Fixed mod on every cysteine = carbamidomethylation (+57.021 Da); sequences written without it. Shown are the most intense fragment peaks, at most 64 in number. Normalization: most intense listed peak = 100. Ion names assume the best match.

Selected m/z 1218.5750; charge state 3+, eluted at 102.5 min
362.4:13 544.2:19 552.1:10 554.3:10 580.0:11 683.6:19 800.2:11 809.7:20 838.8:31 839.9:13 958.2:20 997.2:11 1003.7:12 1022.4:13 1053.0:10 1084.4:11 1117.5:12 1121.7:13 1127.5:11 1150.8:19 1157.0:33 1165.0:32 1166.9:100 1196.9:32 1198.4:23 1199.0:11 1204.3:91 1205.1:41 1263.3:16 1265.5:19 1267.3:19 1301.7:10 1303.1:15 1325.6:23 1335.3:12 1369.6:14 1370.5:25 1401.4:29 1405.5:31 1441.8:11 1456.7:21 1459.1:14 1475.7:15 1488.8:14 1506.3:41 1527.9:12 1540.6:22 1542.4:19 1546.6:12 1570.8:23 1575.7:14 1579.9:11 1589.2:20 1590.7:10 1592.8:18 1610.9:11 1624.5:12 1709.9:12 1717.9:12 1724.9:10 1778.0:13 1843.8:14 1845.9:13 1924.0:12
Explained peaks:
mz,ion
544.2,y4
838.8,y6 +FF
1121.7,y9 +AVL
683.6,y11 2+ +IM
1165.0,y20 2+
1369.6,y25 2+
1405.5,y26 2+ +A
1506.3,y28 2+ +TT
1166.9,y33 3+
1325.6,b14
1610.9,b17 +PTS
1267.3,b25 2+
1303.1,b26 2+ +A
1624.5,b31 2+
554.3,b5-H2O
1592.8,b17-H2O
1022.4,y17 2+ or y29-H2O 3+
839.9,y6 isotope
Top candidate: [Carbamyl]-ISSIQATTAAGSGHPTSCCSAAEIMAVLFFHTMR
Reliability: 25%
Other contenders: anything else [75%]
Measured neutral mass: 3652.703 Da

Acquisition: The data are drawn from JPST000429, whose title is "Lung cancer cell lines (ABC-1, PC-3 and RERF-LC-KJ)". The sample analysed here came from Homo sapiens. Experimental condition: strain: PC-3; material: cells; health: lung adenocarcinoma. Enzyme used for proteolysis: trypsin. Instrument used: LTQ Orbitrap. Fragmentation used: CID. The fragment scans are low resolution (about ±0.5 m/z).